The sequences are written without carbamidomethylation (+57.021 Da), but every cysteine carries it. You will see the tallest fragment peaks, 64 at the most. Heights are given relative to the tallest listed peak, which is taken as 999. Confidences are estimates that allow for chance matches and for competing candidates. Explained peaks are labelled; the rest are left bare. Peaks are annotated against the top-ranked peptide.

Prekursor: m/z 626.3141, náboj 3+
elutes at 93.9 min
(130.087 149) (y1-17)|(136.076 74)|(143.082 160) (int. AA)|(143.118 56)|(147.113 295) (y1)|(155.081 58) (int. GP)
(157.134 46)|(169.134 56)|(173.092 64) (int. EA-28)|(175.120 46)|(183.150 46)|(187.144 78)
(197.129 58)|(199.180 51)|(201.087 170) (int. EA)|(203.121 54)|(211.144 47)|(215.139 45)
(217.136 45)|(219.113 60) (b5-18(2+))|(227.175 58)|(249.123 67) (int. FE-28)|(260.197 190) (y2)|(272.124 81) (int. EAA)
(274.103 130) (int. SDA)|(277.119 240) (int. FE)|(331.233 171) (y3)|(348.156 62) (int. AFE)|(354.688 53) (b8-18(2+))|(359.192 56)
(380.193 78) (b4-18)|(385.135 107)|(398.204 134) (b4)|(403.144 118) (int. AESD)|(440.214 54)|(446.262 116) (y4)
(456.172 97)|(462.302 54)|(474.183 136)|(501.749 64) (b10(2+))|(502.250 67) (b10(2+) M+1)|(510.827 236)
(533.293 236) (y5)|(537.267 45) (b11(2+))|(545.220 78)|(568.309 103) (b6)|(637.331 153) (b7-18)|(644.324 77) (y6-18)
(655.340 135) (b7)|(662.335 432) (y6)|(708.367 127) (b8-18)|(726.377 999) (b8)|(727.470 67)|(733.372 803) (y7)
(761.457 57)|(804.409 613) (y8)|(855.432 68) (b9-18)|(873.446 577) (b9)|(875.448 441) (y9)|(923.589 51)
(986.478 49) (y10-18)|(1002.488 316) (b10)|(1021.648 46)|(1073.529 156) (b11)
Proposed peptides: {"KGPN[Deamidated]GISAFEAAAESDAIK": "95%"}
PTMs: deamidation on N4
Molecular formula: C81H129N21O30
Mass error: -0.5 ppm
Cleavages seen: 14 of 18
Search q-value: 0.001
Organism: Dicentrarchus labrax
Neutral mass: 1875.920 Da

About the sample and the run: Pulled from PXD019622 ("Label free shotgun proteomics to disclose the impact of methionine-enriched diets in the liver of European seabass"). Sampled organism(s): Dicentrarchus labrax. Proteins were cut into peptides with trypsin. Mass spectrometer: Q Exactive.